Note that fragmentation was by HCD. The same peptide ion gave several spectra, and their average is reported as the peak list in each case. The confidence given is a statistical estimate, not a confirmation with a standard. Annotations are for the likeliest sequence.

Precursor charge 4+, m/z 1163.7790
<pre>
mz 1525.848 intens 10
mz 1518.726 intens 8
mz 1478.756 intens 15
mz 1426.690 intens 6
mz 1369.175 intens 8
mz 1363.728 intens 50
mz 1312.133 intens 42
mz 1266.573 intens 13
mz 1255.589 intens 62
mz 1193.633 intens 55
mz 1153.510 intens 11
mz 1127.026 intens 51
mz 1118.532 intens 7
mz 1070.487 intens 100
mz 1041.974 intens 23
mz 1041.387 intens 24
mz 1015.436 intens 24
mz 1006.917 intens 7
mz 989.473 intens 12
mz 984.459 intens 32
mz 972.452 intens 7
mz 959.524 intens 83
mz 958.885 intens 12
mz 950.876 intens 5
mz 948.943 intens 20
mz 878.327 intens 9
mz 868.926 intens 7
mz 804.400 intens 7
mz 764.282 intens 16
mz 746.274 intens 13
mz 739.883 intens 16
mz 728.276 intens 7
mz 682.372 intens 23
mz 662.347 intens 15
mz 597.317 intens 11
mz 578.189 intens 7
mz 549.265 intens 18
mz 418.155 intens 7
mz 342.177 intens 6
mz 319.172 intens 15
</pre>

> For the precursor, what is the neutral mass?
4651.087 Da, from (m/z − 1.00728) × 4.

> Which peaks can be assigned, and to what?
319.172 is y(3) +SGR, 549.265 is y(5) +TE, 662.347 is y(6) +I, 959.524 is y(9) +PTV, 1193.633 is y(11) +PH, 597.317 is y(11)(2+), 1363.728 is y(13) +GL, 682.372 is y(13)(2+), 1478.756 is y(14) +N[Deamidated], 739.883 is y(14)(2+), 804.400 is y(15)(2+) +E, 868.926 is y(16)(2+) +E, 948.943 is y(17)(2+) +C[Carbamidomethyl], 984.459 is y(18)(2+) +A, 1041.974 is y(19)(2+) +D, 1070.487 is y(20)(2+) +G, 1127.026 is y(21)(2+) +I, 1255.589 is y(23)(2+) +WA, 1312.133 is y(24)(2+) +I, 418.155 is b(4), 578.189 is b(5) +C[Carbamidomethyl], 764.282 is b(7) +SV, 878.327 is b(8) +N, 1041.387 is b(9) +Y, 1118.532 is y(21)-NH3(2+), 746.274 is b(7)-H2O, 342.177 is internal NNI

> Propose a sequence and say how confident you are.
* SQSDC[Carbamidomethyl]SVNYGLNEYANNIIWAIGDAC[Carbamidomethyl]EEN[Deamidated]GLPHPTVITESGR | 0.99

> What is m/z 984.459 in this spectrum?
The m/z 984.459 peak is y(18)(2+), meaning the last 18 residues (ACEENGLPHPTVITESGR), charge 2+.

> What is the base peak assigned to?
The peak at m/z 1070.487 belongs to y(20)(2+), i.e. the last 20 residues (GDACEENGLPHPTVITESGR), charge 2+.

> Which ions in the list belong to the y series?
y3, y5, y6, y9, y11, y13, y14, y15, y16, y17, y18, y19, y20, y21, y23 and y24.

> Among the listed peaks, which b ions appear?
b4, b5, b7, b8 and b9.